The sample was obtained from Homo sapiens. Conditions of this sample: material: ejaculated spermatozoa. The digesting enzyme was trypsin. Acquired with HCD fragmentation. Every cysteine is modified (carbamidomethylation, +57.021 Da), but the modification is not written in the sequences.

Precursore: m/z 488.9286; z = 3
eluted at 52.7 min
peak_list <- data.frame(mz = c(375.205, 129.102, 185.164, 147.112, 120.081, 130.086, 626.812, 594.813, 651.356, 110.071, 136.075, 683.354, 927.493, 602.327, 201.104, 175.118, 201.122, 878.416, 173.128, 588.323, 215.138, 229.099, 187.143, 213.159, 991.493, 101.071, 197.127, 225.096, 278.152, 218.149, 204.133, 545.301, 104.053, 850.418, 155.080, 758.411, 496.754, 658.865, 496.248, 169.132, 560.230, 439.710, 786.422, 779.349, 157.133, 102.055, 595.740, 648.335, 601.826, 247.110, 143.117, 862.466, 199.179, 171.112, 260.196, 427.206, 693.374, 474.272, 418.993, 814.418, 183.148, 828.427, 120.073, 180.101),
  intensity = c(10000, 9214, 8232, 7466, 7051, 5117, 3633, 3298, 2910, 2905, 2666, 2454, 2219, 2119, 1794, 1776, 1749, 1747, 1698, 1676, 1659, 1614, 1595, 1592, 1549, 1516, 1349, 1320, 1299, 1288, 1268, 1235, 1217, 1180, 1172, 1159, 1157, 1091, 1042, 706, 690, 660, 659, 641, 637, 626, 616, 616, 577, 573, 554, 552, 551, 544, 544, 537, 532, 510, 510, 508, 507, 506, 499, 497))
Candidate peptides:
  VIM(ox)RVDFNVPMK - 0.99
Explained intensity: 64%; Protein match: Phosphoglycerate kinase 2 (PGK2, P07205); Species: Homo sapiens; Precursor neutral mass: 1463.764 Da; Order taken from the database: M3-V5, D6-F7
Peak annotations: y3 (375.205) | y1-18 (129.102) | a2 (185.164) | y1 (147.112) | Imm-F (120.081) | y1-17 (130.086) | y10(2+) (626.812) | y10-64(2+) (594.813) | y11-64(2+) (651.356) | y11(2+) (683.354) | int. PM-28 (201.104) | y5 (588.323) | int. PM (229.099) | b2 (213.159) | b8 (991.493) | int. VP (197.127) | y2 (278.152) | Imm-M (104.053) | y7 (850.418) | b8(2+) 13C (496.754) | b8(2+) (496.248) | int. VP-28 (169.132) | y4 (474.272)